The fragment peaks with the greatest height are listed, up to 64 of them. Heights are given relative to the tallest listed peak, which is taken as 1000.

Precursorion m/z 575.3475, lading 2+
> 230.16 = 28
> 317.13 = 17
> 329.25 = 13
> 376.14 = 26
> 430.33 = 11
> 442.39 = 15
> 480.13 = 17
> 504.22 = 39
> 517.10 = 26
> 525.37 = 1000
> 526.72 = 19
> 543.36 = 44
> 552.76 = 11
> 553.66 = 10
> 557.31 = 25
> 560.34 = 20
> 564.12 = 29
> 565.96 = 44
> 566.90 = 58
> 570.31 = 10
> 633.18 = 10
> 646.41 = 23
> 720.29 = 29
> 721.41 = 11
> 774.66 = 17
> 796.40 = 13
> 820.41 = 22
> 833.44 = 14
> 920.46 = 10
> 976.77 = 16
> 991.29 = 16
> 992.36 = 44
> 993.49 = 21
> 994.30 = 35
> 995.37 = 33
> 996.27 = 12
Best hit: [TMT6plex]-SLSEGAK[TMT6plex]
Estimated confidence: high, 90%
PTMs: a TMT 6/10/11-plex tag on the N-terminus and a TMT 6/10/11-plex tag on K7
Chemical formula: C44[13C]8H90N10[15N]2O16
Share of listed intensity explained: 9%
Bonds covered: 4 of 6
From protein: Rootletin (Crocc, Q8CJ40)
Observed mass: 1148.680 Da
Order not fixed by the main ion series: S1-L2, G5-A6
Fragment assignments: 376.14 [y(1)+] | 504.22 [y(3)+] | 720.29 [y(5)+] | 517.10 [b(3)+] | 646.41 [b(4)+] | 721.41 [y(5)+ 13C]

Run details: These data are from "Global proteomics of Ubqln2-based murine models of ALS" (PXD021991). Species in the dataset: Homo sapiens and Mus musculus. Conditions of this sample: material: hippocampus; tmt channels: Ubqln2 knockout and wild type littermates mixed; method: TMT10-plex SPS-MS3, Orbitrap Fusion; fraction: 5. The digesting enzyme was trypsin. Fragmentation: CID. The fragment scans are low resolution (about ±0.5 m/z).